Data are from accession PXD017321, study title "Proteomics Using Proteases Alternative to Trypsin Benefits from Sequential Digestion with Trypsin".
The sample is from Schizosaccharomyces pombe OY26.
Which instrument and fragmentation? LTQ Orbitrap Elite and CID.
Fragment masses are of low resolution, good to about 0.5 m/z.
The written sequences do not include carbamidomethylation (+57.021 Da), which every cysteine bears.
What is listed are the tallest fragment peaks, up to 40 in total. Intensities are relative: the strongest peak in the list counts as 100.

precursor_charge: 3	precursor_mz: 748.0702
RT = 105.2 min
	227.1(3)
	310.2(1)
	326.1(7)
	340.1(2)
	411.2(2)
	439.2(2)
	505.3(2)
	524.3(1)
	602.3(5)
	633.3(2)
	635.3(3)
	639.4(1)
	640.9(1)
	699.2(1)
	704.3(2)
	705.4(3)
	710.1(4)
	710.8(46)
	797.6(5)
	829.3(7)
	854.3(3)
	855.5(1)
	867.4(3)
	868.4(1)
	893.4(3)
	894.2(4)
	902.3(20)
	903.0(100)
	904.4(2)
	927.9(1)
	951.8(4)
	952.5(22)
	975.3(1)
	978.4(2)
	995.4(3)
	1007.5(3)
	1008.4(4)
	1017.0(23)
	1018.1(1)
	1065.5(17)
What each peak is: 439.2 b4; 635.3 y17+++; 710.8 y19+++; 797.6 y14++; 854.3 y15++; 867.4 y7; 868.4 y7 13C; 902.3 y16++; 995.4 y8; 1007.5 y18-H2O++; 1017.0 y18++; 1065.5 y19++
Proposed peptide: IPEVPLVVDDAVQSFQKTKE 99%
Mods: none
Calculated mass: 2241.1893 Da
Precursor mass error: -0.2 ppm
Intensity explained: 41%
Bonds covered: 8 of 19